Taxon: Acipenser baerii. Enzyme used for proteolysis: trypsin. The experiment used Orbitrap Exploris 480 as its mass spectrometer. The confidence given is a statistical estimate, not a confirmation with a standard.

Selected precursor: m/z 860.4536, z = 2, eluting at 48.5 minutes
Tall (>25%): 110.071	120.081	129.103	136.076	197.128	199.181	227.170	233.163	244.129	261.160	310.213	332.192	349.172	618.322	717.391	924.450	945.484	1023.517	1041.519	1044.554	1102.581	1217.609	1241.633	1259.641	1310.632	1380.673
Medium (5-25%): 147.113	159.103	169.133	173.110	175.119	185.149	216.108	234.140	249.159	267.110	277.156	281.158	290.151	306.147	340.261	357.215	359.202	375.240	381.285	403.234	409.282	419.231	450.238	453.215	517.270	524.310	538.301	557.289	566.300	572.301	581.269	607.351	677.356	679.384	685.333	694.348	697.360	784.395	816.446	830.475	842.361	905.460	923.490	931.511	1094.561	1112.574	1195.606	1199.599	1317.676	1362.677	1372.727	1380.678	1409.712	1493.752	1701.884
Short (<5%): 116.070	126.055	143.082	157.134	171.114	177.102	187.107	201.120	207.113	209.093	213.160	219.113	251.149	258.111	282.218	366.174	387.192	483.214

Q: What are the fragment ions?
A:
- Imm-H, 110.071
- Imm-F, 120.081
- Imm-Y, 136.076
- a(2), 233.163
- y(2), 234.140
- b(2), 261.160
- int FAA, 290.151
- int AAY, 306.147
- b(3), 332.192
- a(4), 375.240
- b(4), 403.234
- int AAYL, 419.231
- int FAAY, 453.215
- a(5), 538.301
- b(10)-H2O²⁺, 557.289
- b(5), 566.300
- y(5)-NH3, 572.301
- b(6), 679.384
- b(7), 816.446
- b(8), 945.484
- y(9)-H2O, 1023.517
- y(9), 1041.519
- b(9), 1044.554
- b(11)-H2O, 1241.633
- b(11), 1259.641
- y(11), 1317.676
- b(12), 1372.727

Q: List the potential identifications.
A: LFAAYLHEVSQINKS
Confidence: 0.99